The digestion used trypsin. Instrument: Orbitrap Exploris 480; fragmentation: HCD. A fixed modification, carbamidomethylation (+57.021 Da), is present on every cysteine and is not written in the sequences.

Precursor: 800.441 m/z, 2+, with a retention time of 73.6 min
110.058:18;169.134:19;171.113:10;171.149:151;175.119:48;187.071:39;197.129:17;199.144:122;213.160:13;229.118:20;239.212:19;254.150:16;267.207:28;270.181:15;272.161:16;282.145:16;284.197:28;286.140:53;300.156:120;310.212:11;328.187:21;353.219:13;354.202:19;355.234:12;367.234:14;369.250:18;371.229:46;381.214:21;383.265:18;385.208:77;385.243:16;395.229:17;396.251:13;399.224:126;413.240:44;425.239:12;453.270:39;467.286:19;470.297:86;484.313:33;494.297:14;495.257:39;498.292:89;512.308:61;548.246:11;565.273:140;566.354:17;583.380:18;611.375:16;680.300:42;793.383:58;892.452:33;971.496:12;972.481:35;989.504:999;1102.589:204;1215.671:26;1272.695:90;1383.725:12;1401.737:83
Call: VVEGLLPVLDNFER [very high]
Modifications: none; Explained intensity: 85%; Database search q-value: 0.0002; Precursor neutral mass: 1598.867 Da; Order taken from the database: N11-E13
Peak labels:
ion	m/z
y8	989.504
y9	1102.589
a2	171.149
y4	565.273
int VEGL	399.224
b2	199.144
int EGL	300.156
y11	1272.695
b5	498.292
a5	470.297
y12	1401.737
b4	385.208
y6	793.383
int VEG	286.140
y1	175.119
int EGLL	413.240
y5	680.300
int EG	187.071
y8 2+	495.257
y8-NH3	972.481
y7	892.452
int GLL	284.197
y10	1215.671
b3	328.187
int VE	229.118
int PV-CO	169.134
a6	583.380
int PV	197.129
b6	611.375
int EGL-H2O	282.145
int VL	213.160
y8-H2O	971.496
int PVLD	425.239
y12-H2O	1383.725
y4-NH3	548.246
int LPV	310.212
int GL	171.113